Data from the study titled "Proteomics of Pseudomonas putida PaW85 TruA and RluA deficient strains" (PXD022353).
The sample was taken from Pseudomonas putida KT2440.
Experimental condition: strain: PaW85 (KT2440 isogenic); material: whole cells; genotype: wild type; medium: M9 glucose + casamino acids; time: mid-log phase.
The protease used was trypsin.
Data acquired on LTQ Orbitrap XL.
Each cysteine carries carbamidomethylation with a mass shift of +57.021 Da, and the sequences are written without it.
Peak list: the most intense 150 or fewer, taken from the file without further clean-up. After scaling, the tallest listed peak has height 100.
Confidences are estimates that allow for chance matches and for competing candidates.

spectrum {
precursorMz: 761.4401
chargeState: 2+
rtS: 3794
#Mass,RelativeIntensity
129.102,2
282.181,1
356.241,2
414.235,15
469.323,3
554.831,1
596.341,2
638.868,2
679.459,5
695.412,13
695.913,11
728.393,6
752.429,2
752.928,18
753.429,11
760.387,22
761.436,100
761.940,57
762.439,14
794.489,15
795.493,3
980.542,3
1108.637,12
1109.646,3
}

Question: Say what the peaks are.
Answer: 282.181 int PAL, 356.241 b3, 414.235 y4, 469.323 b4, 554.831 b10++, 638.868 b12++, 679.459 b6, 695.412 b13++, 695.913 b13++ 13C, 728.393 y7, 752.429 p-H2O++, 752.928 p-NH3++, 753.429 p-NH3++ 13C, 761.436 p++, 761.940 p++ 13C, 762.439 p++ 13C2, 794.489 b7, 795.493 b7 13C, 980.542 b9, 1108.637 b10, 1109.646 b10 13C

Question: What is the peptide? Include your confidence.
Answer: AKRIPIN(deam)GEKPALN
Conf.: 0.99

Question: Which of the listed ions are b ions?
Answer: b3, b4, b6, b7, b9, b10, b12 and b13.

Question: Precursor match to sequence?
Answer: The computed m/z is 761.4410; the error is therefore -1.2 ppm.

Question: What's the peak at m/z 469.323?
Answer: m/z 469.323 corresponds to b4, i.e. the first 4 residues (AKRI), charge 1+.

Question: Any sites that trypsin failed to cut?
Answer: 2, namely after K2 and R3.